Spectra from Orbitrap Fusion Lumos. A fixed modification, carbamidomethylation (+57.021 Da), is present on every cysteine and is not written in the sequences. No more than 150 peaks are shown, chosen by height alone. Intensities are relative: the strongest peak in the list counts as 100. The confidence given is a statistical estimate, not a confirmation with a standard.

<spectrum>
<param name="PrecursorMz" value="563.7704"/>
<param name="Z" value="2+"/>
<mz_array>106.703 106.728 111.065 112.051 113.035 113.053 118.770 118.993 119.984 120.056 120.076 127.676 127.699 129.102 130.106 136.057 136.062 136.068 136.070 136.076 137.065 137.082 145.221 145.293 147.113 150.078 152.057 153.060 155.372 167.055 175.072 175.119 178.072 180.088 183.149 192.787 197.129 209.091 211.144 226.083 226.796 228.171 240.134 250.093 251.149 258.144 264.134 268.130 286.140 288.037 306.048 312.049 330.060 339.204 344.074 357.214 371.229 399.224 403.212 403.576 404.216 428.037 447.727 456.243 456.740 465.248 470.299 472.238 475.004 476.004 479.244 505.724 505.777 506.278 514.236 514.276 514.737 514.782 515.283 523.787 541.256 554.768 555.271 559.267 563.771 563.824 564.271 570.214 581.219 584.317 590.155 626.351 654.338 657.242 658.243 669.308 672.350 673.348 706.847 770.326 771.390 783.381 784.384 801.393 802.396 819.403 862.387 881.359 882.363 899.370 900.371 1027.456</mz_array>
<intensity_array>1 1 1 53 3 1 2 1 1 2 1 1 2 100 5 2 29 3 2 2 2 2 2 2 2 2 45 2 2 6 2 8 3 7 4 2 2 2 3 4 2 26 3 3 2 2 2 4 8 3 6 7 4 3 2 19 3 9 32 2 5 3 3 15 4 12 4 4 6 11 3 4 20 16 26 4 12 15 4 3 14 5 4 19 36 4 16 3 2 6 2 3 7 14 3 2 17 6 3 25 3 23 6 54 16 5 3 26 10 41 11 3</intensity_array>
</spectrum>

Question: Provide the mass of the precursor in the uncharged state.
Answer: 1125.526 Da, i.e. (m/z − 1.00728) × 2.

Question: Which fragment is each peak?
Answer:
mz,ion
175.119,y1 +R
403.212,y3 +PM
570.214,y4 +S[Phospho]
657.242,y5 +S
770.326,y6 +I
899.370,y7 +E
1027.456,y8 +K
514.236,y8 2+
228.171,b2 +VK
357.214,b3 +E
470.299,b4 +I
472.238,y4-H3PO4
559.267,y5-H3PO4
672.350,y6-H3PO4
801.393,y7-H3PO4
881.359,y7-H2O
465.248,y8-H3PO4 2+
505.724,y8-NH3 2+
211.144,b2-NH3
339.204,b3-H2O
626.351,b6-H3PO4
514.782,precursor-H3PO4 2+
554.768,precursor-H2O 2+
563.771,precursor 2+
240.134,int(KE-H2O)
258.144,int(KE)
371.229,int(KEI)
404.216,y3 13C
514.737,y8 2+ 13C
515.283,precursor-H3PO4 2+ 13C
555.271,precursor-H2O 2+ 13C
564.271,precursor 2+ 13C
658.243,y5 13C
673.348,y6-H3PO4 13C
802.396,y7-H3PO4 13C
882.363,y7-H2O 13C
900.371,y7 13C

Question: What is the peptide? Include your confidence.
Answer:
1. VKEISS[Phospho]PMR (95%)

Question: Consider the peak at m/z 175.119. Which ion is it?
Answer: That's y1 at m/z 175.119, in other words the last residue (R), charge 1+.

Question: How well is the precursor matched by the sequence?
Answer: From the calculated m/z, 563.7699, an error of +0.8 ppm follows.

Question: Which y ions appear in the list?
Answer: y1, y3, y4, y5, y6, y7 and y8.